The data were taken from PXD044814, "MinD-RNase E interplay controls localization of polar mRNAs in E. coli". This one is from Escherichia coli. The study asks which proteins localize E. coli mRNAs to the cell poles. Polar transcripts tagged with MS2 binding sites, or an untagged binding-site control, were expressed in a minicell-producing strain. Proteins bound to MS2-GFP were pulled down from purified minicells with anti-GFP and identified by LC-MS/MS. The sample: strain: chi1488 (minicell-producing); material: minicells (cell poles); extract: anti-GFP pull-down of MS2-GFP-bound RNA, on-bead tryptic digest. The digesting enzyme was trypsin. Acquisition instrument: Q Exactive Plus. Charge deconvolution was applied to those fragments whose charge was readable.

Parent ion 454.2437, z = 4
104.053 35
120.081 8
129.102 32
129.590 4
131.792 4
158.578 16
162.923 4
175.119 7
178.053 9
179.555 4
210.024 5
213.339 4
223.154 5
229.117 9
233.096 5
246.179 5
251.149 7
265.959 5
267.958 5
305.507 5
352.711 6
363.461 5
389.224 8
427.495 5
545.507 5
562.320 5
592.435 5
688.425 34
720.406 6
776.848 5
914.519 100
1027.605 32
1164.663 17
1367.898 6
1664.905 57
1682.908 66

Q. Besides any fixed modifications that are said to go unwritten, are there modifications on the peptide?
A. Negative.

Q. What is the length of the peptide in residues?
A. Length: 14 residues.

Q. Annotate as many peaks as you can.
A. y1 (175.119); y5 (688.425); y7 (914.519); y7+++ (305.507); y8 (1027.605); y9 (1164.663); y11++ (720.406); y12++++ (389.224); y13 (1682.908); y13-H2O (1664.905); a2 (233.096); int. HL-CO (223.154); int. HL (251.149); immonium M (104.053); immonium F (120.081)

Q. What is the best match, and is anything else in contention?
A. {"MENFKHLPEPFRIR": "99%"}